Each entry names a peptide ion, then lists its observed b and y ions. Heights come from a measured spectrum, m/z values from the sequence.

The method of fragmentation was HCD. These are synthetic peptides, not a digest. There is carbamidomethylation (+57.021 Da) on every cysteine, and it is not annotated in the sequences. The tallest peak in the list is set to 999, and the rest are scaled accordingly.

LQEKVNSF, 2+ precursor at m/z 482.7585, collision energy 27
166.086 : 639 <y1>
242.150 : 490 <b2>
253.118 : 210 <y2>
371.193 : 50 <b3>
426.217 : 110 <y7++>
466.230 : 70 <y4>
499.287 : 30 <b4>
594.325 : 140 <y5>
598.356 : 70 <b5>
712.399 : 160 <b6>
723.367 : 999 <y6>
799.431 : 160 <b7>
851.426 : 220 <y7>

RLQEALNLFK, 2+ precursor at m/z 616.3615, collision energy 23
147.113 : 579 <y1>
294.181 : 729 <y2>
356.211 : 70 <b6++>
398.251 : 20 <b3>
407.265 : 140 <y3>
413.233 : 300 <b7++>
469.775 : 500 <b8++>
521.308 : 120 <y4>
527.294 : 170 <b4>
543.309 : 90 <b9++>
598.331 : 150 <b5>
634.392 : 40 <y5>
705.429 : 130 <y6>
711.415 : 240 <b6>
825.458 : 619 <b7>
938.542 : 999 <b8>
1075.615 : 50 <y9>
1085.610 : 779 <b9>

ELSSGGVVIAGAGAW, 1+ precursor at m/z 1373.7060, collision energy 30
205.097 : 165 <y1>
243.134 : 106 <b2>
276.134 : 71 <y2>
330.166 : 47 <b3>
333.156 : 59 <y3>
404.193 : 71 <y4>
461.214 : 165 <y5>
531.241 : 306 <b6>
532.251 : 282 <y6>
630.309 : 999 <b7>
645.336 : 235 <y7>
729.378 : 999 <b8>
744.404 : 71 <y8>
842.462 : 270 <b9>
913.499 : 153 <b10>
970.520 : 118 <b11>
1041.557 : 129 <b12>
1098.579 : 71 <b13>
1169.616 : 129 <b14>

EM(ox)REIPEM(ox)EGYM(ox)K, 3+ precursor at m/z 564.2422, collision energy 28
147.113 : 60 <y1>
277.085 : 30 <b2>
281.618 : 60 <b4++>
294.148 : 50 <y2>
338.160 : 110 <b5++>
386.687 : 90 <b6++>
395.659 : 100 <y6++>
433.186 : 20 <b3>
451.208 : 80 <b7++>
457.212 : 40 <y3>
508.707 : 999 <y8++>
514.233 : 210 <y4>
524.726 : 60 <b8++>
562.229 : 190 <b4>
565.249 : 20 <y9++>
589.247 : 20 <b9++>
643.276 : 250 <y5>
675.313 : 779 <b5>
699.289 : 20 <b11++>
707.821 : 50 <y11++>
781.338 : 10 <y12++>
790.311 : 260 <y6>
901.408 : 120 <b7>
919.354 : 110 <y7>
1016.406 : 290 <y8>

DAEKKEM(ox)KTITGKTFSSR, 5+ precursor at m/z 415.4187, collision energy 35
175.095 : 20 <y3++>
175.119 : 320 <y1>
187.071 : 240 <b2>
248.629 : 70 <y4++>
262.151 : 290 <y2>
295.159 : 10 <y8+++>
299.153 : 60 <y5++>
316.114 : 30 <b3>
332.854 : 20 <y9+++>
349.183 : 999 <y3>
363.201 : 160 <y6++>
391.711 : 280 <y7++>
409.235 : 40 <y11+++>
442.235 : 759 <y8++>
458.247 : 40 <y12+++>
492.929 : 10 <b13+++>
496.251 : 669 <y4>
498.777 : 140 <y9++>
539.266 : 30 <b9++>
543.959 : 40 <y14+++>
549.301 : 90 <y10++>
572.304 : 10 <b5>
586.657 : 20 <y15+++>
597.299 : 609 <y5>
613.349 : 20 <y11++>
725.394 : 40 <y6>
782.416 : 80 <y7>
883.463 : 60 <y8>

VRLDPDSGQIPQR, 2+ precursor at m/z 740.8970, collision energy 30
175.119 : 80 <y1>
256.177 : 40 <b2>
400.230 : 110 <y3>
484.288 : 999 <b4>
499.257 : 30 <y9++>
691.363 : 30 <y12++>
696.367 : 270 <b6>
698.394 : 10 <y6>
785.426 : 360 <y7>
968.480 : 50 <b9>
997.506 : 979 <y9>
1081.564 : 130 <b10>
1112.533 : 30 <y10>
1225.617 : 70 <y11>
1306.675 : 30 <b12>

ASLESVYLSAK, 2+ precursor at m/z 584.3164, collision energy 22
147.113 : 90 <y1>
159.076 : 210 <b2>
218.150 : 100 <y2>
272.160 : 130 <b3>
305.182 : 230 <y3>
401.203 : 320 <b4>
418.266 : 110 <y4>
448.740 : 30 <y8++>
488.235 : 60 <b5>
505.282 : 719 <y9++>
548.798 : 140 <y10++>
581.329 : 450 <y5>
587.304 : 60 <b6>
680.398 : 260 <y6>
750.367 : 30 <b7>
767.430 : 999 <y7>
863.451 : 40 <b8>
896.472 : 819 <y8>
950.483 : 30 <b9>
1009.556 : 290 <y9>
1096.589 : 50 <y10>

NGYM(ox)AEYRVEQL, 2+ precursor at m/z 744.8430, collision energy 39
132.102 : 170 <y1>
172.072 : 819 <b2>
260.160 : 150 <y2>
335.135 : 839 <b3>
404.222 : 30 <y6++>
482.170 : 40 <b4>
644.373 : 240 <y5>
659.311 : 30 <y10++>
807.436 : 879 <y6>
936.479 : 450 <y7>
1001.415 : 20 <b8>
1007.516 : 999 <y8>
1154.551 : 90 <y9>

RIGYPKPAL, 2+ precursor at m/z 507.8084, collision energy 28
203.139 : 30 <y2>
300.192 : 679 <y3>
358.216 : 20 <b6++>
406.742 : 210 <b7++>
442.261 : 360 <b8++>
490.277 : 190 <b4>
525.340 : 30 <y5>
587.330 : 20 <b5>
715.425 : 999 <b6>
858.508 : 10 <y8>

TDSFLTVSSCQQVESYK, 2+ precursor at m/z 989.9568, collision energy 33
147.113 : 130 <y1>
217.082 : 290 <b2>
304.114 : 360 <b3>
310.176 : 100 <y2>
397.208 : 240 <y3>
451.182 : 160 <b4>
526.251 : 330 <y4>
564.266 : 120 <b5>
625.319 : 230 <y5>
665.314 : 60 <b6>
753.378 : 130 <y6>
764.383 : 30 <b7>
881.436 : 70 <y7>
1041.467 : 140 <y8>
1128.499 : 290 <y9>
1215.531 : 999 <y10>
1314.599 : 360 <y11>
1415.647 : 529 <y12>
1528.731 : 140 <y13>

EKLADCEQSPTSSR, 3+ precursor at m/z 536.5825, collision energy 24
258.145 : 20 <b2>
262.151 : 20 <y2>
274.145 : 470 <y5++>
317.661 : 130 <y6++>
349.183 : 60 <y3>
371.229 : 30 <b3>
381.691 : 30 <y7++>
423.687 : 40 <b7++>
442.266 : 50 <b4>
450.231 : 110 <y4>
487.716 : 110 <b8++>
526.227 : 30 <y9++>
531.232 : 280 <b9++>
547.283 : 999 <y5>
557.293 : 50 <b5>
583.741 : 20 <y10++>
634.315 : 490 <y6>
675.801 : 30 <y12++>
717.314 : 50 <b13++>
762.374 : 110 <y7>
846.366 : 90 <b7>
891.417 : 20 <y8>
974.425 : 80 <b8>
1061.457 : 100 <b9>

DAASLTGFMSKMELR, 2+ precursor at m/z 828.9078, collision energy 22
175.119 : 180 <y1>
187.071 : 131 <b2>
258.108 : 213 <b3>
288.203 : 737 <y2>
345.140 : 295 <b4>
417.246 : 98 <y3>
458.225 : 180 <b5>
548.286 : 229 <y4>
549.775 : 82 <y9++>
559.272 : 311 <b6>
600.299 : 311 <y10++>
616.294 : 65 <b7>
656.841 : 295 <y11++>
676.381 : 115 <y5>
700.357 : 622 <y12++>
735.876 : 590 <y13++>
763.413 : 377 <y6>
771.394 : 884 <y14++>
894.454 : 459 <y7>
1041.522 : 262 <y8>
1098.543 : 950 <y9>
1109.530 : 49 <b11>
1199.591 : 999 <y10>
1240.570 : 65 <b12>
1369.613 : 459 <b13>
1399.707 : 131 <y12>
1470.744 : 33 <y13>
1482.697 : 98 <b14>

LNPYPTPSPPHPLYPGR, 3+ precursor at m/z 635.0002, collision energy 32
175.119 : 180 <y1>
228.134 : 440 <b2>
232.140 : 220 <y2>
325.187 : 599 <b3>
329.193 : 150 <y3>
351.700 : 70 <y6++>
420.230 : 90 <y7++>
468.756 : 50 <y8++>
488.250 : 100 <b4>
492.257 : 100 <y4>
517.283 : 999 <y9++>
560.799 : 110 <y10++>
601.304 : 20 <b11++>
605.341 : 999 <y5>
609.325 : 819 <y11++>
659.849 : 589 <y12++>
686.351 : 40 <b6>
702.393 : 320 <y6>
708.375 : 609 <y13++>
789.907 : 170 <y14++>
838.433 : 80 <y15++>
839.452 : 140 <y7>
936.505 : 110 <y8>
1033.558 : 190 <y9>
1120.590 : 70 <y10>
1217.643 : 160 <y11>
1318.690 : 80 <y12>
1415.743 : 30 <y13>

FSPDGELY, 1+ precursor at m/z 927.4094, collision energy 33
182.081 : 60 <y1>
235.108 : 120 <b2>
295.165 : 130 <y2>
332.160 : 10 <b3>
424.208 : 10 <y3>
447.187 : 30 <b4>
481.229 : 20 <y4>
504.209 : 60 <b5>
633.251 : 300 <b6>
693.309 : 999 <y6>
746.336 : 120 <b7>
780.341 : 70 <y7>